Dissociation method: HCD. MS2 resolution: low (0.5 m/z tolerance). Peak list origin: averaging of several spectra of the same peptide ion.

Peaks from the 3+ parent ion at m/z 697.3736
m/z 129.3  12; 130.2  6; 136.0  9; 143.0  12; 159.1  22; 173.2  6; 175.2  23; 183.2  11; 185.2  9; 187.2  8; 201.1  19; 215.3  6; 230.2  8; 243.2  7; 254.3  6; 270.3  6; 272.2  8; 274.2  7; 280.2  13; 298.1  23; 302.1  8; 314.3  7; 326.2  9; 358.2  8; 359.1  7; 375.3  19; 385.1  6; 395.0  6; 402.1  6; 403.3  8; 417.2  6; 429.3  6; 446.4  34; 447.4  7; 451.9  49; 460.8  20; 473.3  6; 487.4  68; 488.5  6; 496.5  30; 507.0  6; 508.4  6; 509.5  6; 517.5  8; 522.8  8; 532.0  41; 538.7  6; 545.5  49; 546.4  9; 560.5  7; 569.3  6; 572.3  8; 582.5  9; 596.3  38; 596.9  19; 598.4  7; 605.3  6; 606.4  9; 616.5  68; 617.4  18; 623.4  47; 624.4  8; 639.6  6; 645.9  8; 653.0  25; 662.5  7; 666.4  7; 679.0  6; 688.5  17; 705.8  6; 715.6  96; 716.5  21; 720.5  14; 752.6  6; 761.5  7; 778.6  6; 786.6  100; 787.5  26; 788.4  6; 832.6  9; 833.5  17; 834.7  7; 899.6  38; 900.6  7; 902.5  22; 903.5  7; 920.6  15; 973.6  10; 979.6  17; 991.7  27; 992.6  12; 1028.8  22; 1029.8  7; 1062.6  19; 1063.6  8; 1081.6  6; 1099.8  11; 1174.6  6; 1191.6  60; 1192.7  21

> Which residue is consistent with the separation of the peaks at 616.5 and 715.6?
The spacing of 99.1 matches valine (V), whose residue mass is 99.1.

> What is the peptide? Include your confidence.
C(+57.02)HPLDPLSAAEIAVAVATVR (confidence 99%)

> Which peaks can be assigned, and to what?
y1 (175.2), a2 (270.3), y2 (274.2), b2-H2O (280.2), b2 (298.1), y3 (375.3), y4-NH3 (429.3), y4 (446.4), y4+i (447.4), b8^2 (460.8), b9^2 (496.5), b4 (508.4), b10-H2O^2 (522.8), b10^2 (532.0), y5 (545.5), y5+i (546.4), b11^2 (596.3), y6-H2O (598.4), b5-H2O (605.3), y6 (616.5), y6+i (617.4), b5 (623.4), b5+i (624.4), b12^2 (653.0), b13^2 (688.5), y7 (715.6), y7+i (716.5), b6 (720.5), y8 (786.6), y8+i (787.5), b7 (833.5), b7+i (834.7), y9 (899.6), y9+i (900.6), b8-H2O (902.5), b8-H2O+i (903.5), b8 (920.6), b9-H2O (973.6), b9 (991.7), b9+i (992.6), y10 (1028.8), y10+i (1029.8), b10 (1062.6), b10+i (1063.6), y11 (1099.8), b11 (1191.6), b11+i (1192.7)

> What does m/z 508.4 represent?
The ion observed at m/z 508.4 is b4. It represents the first 4 residues (CHPL), charge 1+.

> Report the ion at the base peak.
m/z 786.6 corresponds to y8, i.e. the last 8 residues (AVAVATVR), charge 1+.

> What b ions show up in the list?
b2, b4, b5, b6, b7, b8, b9, b10, b11, b12 and b13.